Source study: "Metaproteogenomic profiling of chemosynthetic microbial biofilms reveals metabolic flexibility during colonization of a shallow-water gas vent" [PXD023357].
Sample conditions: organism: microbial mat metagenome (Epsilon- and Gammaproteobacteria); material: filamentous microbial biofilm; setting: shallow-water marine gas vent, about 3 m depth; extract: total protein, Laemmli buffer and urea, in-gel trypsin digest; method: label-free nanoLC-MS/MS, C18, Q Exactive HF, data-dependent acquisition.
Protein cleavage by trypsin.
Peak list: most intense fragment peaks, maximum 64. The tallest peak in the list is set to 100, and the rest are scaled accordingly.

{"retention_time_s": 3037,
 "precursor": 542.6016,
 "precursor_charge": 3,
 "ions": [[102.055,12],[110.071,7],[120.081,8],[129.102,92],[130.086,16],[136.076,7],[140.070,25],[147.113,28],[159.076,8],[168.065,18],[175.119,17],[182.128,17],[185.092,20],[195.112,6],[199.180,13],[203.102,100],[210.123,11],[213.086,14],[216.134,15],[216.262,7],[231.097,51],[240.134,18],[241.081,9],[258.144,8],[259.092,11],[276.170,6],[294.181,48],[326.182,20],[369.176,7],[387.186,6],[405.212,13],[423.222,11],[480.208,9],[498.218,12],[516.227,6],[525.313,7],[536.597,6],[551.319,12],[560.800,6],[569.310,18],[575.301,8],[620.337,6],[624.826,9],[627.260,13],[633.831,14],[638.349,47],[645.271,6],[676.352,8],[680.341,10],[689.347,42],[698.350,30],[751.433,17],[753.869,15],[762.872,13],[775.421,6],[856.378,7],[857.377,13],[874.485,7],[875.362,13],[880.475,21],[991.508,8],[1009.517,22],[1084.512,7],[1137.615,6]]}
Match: TEEEKEEISKEFK (prob. 99%)
Molecular formula: C70H112N16O28; Error: -0.1 ppm; Bond coverage: 12 of 12; Observed mass: 1624.783 Da; Residues whose order the peaks leave open: none
Assignments: 102.06 = Imm-E, 120.08 = Imm-F, 129.10 = y1-H2O, 130.09 = y1-NH3, 147.11 = y1, 203.10 = a2, 213.09 = b2-H2O, 216.13 = SK internal, 231.10 = b2, 240.13 = EK-H2O internal, 241.08 = EE-H2O internal, 258.14 = EK internal, 259.09 = EE internal, 276.17 = y2-H2O, 294.18 = y2, 369.18 = EEK-H2O internal, 387.19 = EEK internal, 405.21 = y3-H2O, 423.22 = y3, 516.23 = EEEK internal, 536.60 = parent-H2O+++, 551.32 = y4, 560.80 = y9-NH3++, 569.31 = y9++, 620.34 = y5-H2O, 624.83 = y10-H2O++, 633.83 = y10++, 638.35 = y5, 689.35 = y11-H2O++, 698.35 = y11++, 751.43 = y6, 753.87 = y12-H2O++, 762.87 = y12++, 875.36 = b7, 880.48 = y7, 991.51 = y8-H2O, 1009.52 = y8, 1137.62 = y9